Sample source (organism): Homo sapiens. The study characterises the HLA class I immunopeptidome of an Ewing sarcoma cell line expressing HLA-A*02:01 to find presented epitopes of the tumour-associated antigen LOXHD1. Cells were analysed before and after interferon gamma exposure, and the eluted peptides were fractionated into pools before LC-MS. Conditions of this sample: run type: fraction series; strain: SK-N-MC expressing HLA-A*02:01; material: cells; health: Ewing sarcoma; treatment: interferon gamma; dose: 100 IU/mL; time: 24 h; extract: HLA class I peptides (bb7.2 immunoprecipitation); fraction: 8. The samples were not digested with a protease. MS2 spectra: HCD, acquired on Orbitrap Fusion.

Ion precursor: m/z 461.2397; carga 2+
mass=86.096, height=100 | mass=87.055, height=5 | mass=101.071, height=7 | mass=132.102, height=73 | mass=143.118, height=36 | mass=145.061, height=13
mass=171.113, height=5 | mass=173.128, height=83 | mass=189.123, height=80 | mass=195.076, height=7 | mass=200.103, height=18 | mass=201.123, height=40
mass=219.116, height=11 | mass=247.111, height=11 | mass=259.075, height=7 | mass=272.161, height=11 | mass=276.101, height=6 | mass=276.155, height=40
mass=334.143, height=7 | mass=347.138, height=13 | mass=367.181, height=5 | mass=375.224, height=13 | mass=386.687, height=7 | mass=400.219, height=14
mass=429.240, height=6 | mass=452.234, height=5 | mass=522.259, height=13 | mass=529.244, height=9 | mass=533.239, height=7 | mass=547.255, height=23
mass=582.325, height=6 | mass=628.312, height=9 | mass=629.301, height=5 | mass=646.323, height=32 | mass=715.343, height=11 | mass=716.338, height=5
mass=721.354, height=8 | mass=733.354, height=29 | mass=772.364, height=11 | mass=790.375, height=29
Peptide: SLAQM(+15.99)VSGL
Chance of being right: 0.99
Lower-ranked matches: none close
Formula: C38H68N10O14S
Cleavages seen: 7 of 8
Order taken from the database: S1-L2
Peaks accounted for: 86.096 -> imm. L/I, 101.071 -> imm. Q, 132.102 -> y1, 145.061 -> internal SG, 171.113 -> y2-H2O, 173.128 -> a2, 189.123 -> y2, 200.103 -> internal AQ, 201.123 -> b2, 219.116 -> internal M(+15.99)V-CO, 247.111 -> internal M(+15.99)V, 272.161 -> b3, 276.101 -> internal QM(+15.99), 276.155 -> y3, 334.143 -> internal M(+15.99)VS, 347.138 -> internal AQM(+15.99), 375.224 -> y4, 400.219 -> b4, 429.240 -> p-CH4SO++, 452.234 -> p-H2O++, 522.259 -> y5, 529.244 -> b5-H2O, 547.255 -> b5, 582.325 -> b6-CH4SO, 628.312 -> b6-H2O, 629.301 -> b6-NH3, 646.323 -> b6, 715.343 -> b7-H2O, 721.354 -> y7, 733.354 -> b7, 772.364 -> b8-H2O, 790.375 -> b8